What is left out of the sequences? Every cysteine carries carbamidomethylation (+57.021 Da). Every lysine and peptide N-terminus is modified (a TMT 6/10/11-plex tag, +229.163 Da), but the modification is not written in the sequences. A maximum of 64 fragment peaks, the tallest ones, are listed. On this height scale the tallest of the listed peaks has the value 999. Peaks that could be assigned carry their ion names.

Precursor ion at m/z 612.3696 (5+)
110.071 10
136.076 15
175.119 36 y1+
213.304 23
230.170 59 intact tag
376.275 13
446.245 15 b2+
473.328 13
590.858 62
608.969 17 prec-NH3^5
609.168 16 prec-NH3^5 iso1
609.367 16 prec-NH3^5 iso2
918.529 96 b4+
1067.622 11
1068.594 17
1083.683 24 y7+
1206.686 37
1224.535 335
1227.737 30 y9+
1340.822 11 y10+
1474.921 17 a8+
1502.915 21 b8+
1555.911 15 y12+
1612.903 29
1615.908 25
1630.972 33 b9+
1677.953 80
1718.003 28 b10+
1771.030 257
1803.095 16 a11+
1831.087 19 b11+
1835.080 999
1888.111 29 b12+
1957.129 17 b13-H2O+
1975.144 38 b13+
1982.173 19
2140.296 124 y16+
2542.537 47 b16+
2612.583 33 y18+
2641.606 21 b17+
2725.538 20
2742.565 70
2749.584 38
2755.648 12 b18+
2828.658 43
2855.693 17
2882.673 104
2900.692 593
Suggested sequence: TDKDGKGIQSLGSPIKVNQR (almost certain, 99%)
Mods: only the fixed ones
Calculated monoisotopic mass: 3056.8118 Da
Mass error: -0.0 ppm
Bond coverage: 12 of 19
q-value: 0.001
Neutral mass: 3056.812 Da
Order not shown by the fragments: T1-D2, K3-D4, G5-I8, P14-K16

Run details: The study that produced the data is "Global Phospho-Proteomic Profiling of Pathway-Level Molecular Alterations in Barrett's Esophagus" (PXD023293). The material is from Homo sapiens. Sample details: material: esophageal biopsy; multiplexed: Barrett's esophagus, paired adjacent normal and non-Barrett's control biopsies. The peptides come from proteins digested with trypsin. Acquired on Q Exactive HF-X. Charge deconvolution was applied to those fragments whose charge was readable.